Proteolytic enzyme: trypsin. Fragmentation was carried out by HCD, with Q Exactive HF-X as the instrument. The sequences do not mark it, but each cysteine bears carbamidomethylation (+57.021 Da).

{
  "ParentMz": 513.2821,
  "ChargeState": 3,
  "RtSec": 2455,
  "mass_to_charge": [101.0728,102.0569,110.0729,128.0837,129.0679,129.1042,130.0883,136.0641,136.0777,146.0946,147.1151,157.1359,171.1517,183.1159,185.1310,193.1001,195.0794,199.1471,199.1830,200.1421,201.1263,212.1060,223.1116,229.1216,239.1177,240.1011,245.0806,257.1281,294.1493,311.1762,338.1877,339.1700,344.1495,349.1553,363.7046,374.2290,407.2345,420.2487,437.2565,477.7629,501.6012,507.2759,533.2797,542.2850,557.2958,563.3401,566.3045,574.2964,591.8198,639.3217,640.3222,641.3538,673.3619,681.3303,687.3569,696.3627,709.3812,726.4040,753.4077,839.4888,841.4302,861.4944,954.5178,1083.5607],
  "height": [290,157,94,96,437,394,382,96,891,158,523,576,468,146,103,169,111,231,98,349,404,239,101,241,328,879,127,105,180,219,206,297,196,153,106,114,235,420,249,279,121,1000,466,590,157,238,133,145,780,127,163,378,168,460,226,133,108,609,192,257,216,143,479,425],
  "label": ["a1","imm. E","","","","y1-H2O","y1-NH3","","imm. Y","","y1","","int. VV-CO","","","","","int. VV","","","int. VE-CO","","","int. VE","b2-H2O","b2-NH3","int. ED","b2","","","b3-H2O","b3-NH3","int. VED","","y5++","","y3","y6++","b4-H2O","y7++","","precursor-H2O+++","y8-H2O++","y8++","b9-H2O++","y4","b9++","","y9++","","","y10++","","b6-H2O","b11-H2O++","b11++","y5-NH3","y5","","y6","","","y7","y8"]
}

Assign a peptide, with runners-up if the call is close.
1. QQVVEDLYRPYK (confidence 99%)

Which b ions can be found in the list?
b2, b9 and b11.

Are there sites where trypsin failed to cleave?
It has none.